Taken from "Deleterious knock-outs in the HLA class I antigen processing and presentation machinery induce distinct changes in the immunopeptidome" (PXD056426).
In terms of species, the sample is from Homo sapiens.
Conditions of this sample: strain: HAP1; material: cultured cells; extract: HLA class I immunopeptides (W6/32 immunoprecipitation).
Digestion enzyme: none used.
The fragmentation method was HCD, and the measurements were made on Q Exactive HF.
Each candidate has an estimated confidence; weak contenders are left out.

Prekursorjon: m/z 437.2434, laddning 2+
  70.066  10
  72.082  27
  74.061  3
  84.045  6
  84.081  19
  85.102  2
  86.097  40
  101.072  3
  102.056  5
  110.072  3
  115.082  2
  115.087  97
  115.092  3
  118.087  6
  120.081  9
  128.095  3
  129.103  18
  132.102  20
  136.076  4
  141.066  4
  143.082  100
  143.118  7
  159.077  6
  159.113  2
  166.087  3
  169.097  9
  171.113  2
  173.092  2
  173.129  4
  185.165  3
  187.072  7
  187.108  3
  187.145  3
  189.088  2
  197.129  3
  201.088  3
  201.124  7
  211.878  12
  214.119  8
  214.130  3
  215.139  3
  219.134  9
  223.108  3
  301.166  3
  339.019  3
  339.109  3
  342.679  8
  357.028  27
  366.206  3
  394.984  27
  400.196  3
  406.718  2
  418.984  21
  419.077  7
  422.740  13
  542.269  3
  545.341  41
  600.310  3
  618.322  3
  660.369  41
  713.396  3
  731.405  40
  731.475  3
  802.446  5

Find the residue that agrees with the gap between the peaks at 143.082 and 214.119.
Observed difference: 71.037. Matching residue: alanine (A). Residue mass: 71.037.

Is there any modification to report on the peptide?
No modifications to list.

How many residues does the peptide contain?
Length: 9 residues.

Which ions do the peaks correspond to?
[(132.102, "y1 +L"), (219.134, "y2 +S"), (545.341, "y5 +GRL"), (660.369, "y6 +D"), (731.405, "y7 +A"), (366.206, "y7++"), (802.446, "y8 +A"), (143.082, "b2 +AA"), (214.119, "b3 +A"), (542.269, "b6 +DGR"), (201.124, "y2-H2O"), (713.396, "y7-H2O"), (115.087, "a2"), (159.077, "int AD-CO"), (187.072, "int AD"), (214.130, "int GR"), (400.196, "int ADGR"), (86.097, "imm(L/I)")]

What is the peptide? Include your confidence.
#1 AAADGRLSL | high

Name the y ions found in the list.
y1, y2, y5, y6, y7 and y8.

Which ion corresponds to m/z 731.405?
The annotation at m/z 731.405 is y7, which stands for the last 7 residues (ADGRLSL), charge 1+.

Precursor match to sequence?
+0.8 ppm, based on a calculated m/z of 437.2431.